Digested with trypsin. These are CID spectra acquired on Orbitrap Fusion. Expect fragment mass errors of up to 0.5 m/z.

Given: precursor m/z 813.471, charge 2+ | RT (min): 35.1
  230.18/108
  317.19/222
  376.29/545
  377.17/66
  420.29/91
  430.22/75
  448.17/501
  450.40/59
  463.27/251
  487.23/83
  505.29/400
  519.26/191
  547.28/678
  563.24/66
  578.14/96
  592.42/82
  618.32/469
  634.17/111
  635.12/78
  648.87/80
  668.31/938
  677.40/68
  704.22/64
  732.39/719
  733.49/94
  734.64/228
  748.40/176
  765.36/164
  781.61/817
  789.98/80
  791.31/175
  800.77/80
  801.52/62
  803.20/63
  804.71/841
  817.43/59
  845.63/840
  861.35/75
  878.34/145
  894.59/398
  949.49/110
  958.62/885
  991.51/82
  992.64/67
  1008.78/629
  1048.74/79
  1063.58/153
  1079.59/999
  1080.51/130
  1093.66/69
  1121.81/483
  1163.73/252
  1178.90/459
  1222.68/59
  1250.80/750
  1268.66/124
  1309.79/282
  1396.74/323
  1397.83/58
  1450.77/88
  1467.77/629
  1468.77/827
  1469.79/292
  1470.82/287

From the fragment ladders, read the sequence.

The precursor sits at m/z 813.471 with charge 2+, so the neutral mass is 1624.927 Da.

Beginning at water plus a proton (19.018), read the y ions from the C-terminus:
y1 376.29: +357.27 = K(+229.16)
y2 463.27: +86.98 = S
y3 578.14: +114.87 = D
y4 677.40: +99.26 = V
y5 748.40: +71.00 = A
y ion 1063.58: +315.18 = a gap, perhaps E + W
How far from the last y ion to MH+? 562.35 = a gap, perhaps F + W, or M(+15.99) + W, after taking off the terminal +229.16

b series from the N-terminal end, starting value H+ (1.007):
b2 450.40: +449.39 = a gap, perhaps G + Y, after taking off the terminal +229.16
b3 563.24: +112.84 = L/I
b4 634.17: +70.93 = A
b5 765.36: +131.19 = M
b6 878.34: +112.98 = L/I
b7 949.49: +71.15 = A
b8 1048.74: +99.25 = V
b9 1163.73: +114.99 = D
b10 1250.80: +87.07 = S
What remains between the final b ion and the whole peptide (MH+, less water)? 357.12 = K(+229.16)

These singly charged ions give only part of the sequence: {449.39}LAMLAVDSK(+229.16). L stands for leucine or isoleucine, which have the same mass.

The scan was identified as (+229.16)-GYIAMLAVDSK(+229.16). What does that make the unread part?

(+229.16)-GY accounts for the 449.39 gap (calc. 449.248).
Its calculated mass is 1624.926 Da, and the precursor gives 1624.927.

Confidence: 0.99
Fragment assignments: y1 (376.29), y1 13C (377.17), b2 (450.40), y2 (463.27), b3 (563.24), y3 (578.14), b4 (634.17), y4 (677.40), y5 (748.40), b5 (765.36), prec-H2O²⁺ (804.71), b6 (878.34), b7 (949.49), b8 (1048.74), y8 (1063.58), b9 (1163.73), a10 (1222.68), b10 (1250.80)